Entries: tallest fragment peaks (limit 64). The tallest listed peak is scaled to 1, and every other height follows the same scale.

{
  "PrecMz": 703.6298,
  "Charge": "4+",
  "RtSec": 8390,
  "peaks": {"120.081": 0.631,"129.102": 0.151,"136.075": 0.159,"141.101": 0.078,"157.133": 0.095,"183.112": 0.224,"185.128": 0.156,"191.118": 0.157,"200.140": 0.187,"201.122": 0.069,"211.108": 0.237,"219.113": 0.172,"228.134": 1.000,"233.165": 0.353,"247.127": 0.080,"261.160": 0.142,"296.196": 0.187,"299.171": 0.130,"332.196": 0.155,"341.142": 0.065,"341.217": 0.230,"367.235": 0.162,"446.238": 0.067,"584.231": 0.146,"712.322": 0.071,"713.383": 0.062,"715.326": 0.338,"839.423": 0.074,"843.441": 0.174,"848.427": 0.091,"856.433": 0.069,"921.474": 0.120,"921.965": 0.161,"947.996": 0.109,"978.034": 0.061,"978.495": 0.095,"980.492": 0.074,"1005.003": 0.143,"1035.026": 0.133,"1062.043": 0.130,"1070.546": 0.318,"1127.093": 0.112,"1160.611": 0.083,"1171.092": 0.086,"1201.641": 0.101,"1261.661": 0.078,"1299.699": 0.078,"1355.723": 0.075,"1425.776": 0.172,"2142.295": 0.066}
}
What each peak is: 120.081 = imm(F) | 136.075 = imm(Y) | 157.133 = internal LA-CO | 185.128 = internal LA | 191.118 = internal AF-CO | 200.140 = a2 | 211.108 = b2-NH3 | 219.113 = internal AF | 228.134 = b2 | 233.165 = internal FI-CO | 247.127 = y2 | 261.160 = internal FI | 299.171 = internal NLA | 332.196 = internal LAF | 341.142 = internal PEN | 341.217 = b3 | 446.238 = internal NLAF | 584.231 = internal PENQD | 715.326 = y6 | 839.423 = y14-NH3^2+ | 921.474 = y15^2+ | 980.492 = y8 | 1035.026 = y17^2+ | 1062.043 = y18-NH3^2+ | 1070.546 = y18^2+ | 1127.093 = y19^2+ | 1261.661 = y11
First choice: LNLAFIANLFNRYPALHKPENQDI
Confidence: probable, 90%
Mods: none
Monoisotopic mass: 2810.4868 Da
Precursor error: +1.2 ppm
Explained intensity: 68%
Cleavages seen: 10 of 23
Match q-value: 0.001
Protein: Plastin-2 (LCP1, P13796)
Protein positions: 362-385
Taxon: Homo sapiens
Measured neutral mass: 2810.490 Da
Termini: one end was not made by the enzyme

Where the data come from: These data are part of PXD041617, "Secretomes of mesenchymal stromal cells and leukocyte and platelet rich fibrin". The sample was obtained from Homo sapiens. Sample details: material: L-PRF conditioned medium; extract: conditioned medium, 3 kDa ultrafiltration. Digestion of the proteins employed trypsin. Run on LTQ Orbitrap Elite, fragmented with HCD.